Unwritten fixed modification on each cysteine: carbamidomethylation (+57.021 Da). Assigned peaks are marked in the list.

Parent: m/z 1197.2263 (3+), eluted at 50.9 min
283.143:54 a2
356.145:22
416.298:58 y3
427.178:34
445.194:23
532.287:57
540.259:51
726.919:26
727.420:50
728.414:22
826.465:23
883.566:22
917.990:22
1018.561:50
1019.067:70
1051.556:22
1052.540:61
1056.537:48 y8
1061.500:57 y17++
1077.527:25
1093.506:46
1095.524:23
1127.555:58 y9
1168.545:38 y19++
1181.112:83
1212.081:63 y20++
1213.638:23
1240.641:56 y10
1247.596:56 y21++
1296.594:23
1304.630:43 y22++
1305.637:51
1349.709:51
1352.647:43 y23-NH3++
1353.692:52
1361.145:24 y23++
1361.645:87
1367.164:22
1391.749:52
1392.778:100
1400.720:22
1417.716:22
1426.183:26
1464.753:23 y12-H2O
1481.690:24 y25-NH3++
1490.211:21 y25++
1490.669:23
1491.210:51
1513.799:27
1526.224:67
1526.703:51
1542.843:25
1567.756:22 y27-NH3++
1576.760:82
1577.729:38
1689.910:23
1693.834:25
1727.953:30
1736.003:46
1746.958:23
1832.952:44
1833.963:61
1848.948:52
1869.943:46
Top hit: FYQTAEELNASTLMNYCAEIIASHWDDLRK
P(correct): 0.90
Alternative assignments: nothing close
Modified residues: only the fixed ones; Elemental formula: C158H237N41O51S2; Protein's organism: Homo sapiens; Precursor neutral mass: 3588.657 Da; Residues the ladder does not order: F1-A5, T12-L13, M14-I20, S23-D27, L28-K30

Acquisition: The sample was sourced from Homo sapiens. Experimental condition: run type: fraction series; strain: Hep3B; material: cells; health: hepatocellular carcinoma; method: Q Exactive, data-dependent LC-MS/MS; fraction: fraction 15. These are HCD spectra.